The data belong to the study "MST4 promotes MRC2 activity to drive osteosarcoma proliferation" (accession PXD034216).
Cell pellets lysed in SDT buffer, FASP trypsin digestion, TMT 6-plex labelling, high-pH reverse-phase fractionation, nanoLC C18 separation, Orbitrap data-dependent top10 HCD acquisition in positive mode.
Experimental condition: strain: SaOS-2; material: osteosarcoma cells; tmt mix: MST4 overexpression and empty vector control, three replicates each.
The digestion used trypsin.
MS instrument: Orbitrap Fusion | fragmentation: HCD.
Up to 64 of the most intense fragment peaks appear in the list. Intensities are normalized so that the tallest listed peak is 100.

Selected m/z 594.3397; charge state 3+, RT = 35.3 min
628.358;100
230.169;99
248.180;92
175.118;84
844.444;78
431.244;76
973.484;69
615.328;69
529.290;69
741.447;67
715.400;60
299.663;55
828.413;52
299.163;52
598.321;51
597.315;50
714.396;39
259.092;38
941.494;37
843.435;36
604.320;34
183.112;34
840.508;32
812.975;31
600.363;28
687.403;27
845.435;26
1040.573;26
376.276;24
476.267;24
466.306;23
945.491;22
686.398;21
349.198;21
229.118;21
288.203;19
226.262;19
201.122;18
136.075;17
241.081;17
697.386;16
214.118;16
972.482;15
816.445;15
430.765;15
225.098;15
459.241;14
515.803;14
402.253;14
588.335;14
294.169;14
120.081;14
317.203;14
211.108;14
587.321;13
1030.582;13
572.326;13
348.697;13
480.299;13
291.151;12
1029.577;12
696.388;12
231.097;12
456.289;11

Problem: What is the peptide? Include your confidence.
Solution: [TMT6plex]-QGNVLVISHQAVMR 99%

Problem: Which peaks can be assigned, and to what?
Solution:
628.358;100 b_4
230.169;99 tag ion
248.180;92 none
175.118;84 y_1
844.444;78 none
431.244;76 none
973.484;69 none
615.328;69 none
529.290;69 b_3
741.447;67 b_5
715.400;60 none
299.663;55 none
828.413;52 y_7
299.163;52 none
598.321;51 none
597.315;50 none
714.396;39 none
259.092;38 none
941.494;37 y_8
843.435;36 none
604.320;34 y_5
183.112;34 none
840.508;32 b_6
812.975;31 none
600.363;28 a_4
687.403;27 none
845.435;26 none
1040.573;26 y_9
376.276;24 none
476.267;24 y_4
466.306;23 none
945.491;22 none
686.398;21 none
349.198;21 none
229.118;21 none
288.203;19 none
226.262;19 none
201.122;18 none
136.075;17 none
241.081;17 none
697.386;16 none
214.118;16 none
972.482;15 none
816.445;15 none
430.765;15 none
225.098;15 none
459.241;14 y_4-NH3
515.803;14 none
402.253;14 none
588.335;14 prec-H2O³⁺
294.169;14 none
120.081;14 none
317.203;14 none
211.108;14 none
587.321;13 none
1030.582;13 none
572.326;13 none
348.697;13 none
480.299;13 none
291.151;12 none
1029.577;12 none
696.388;12 none
231.097;12 none
456.289;11 none

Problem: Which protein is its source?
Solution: 6-phosphofructo-2-kinase/fructose-2,6-bisphosphatase 2 (PFKFB2, O60825), residues 383 to 396.

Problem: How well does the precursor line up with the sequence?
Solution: Error -0.4 ppm vs. calculated m/z 594.3400.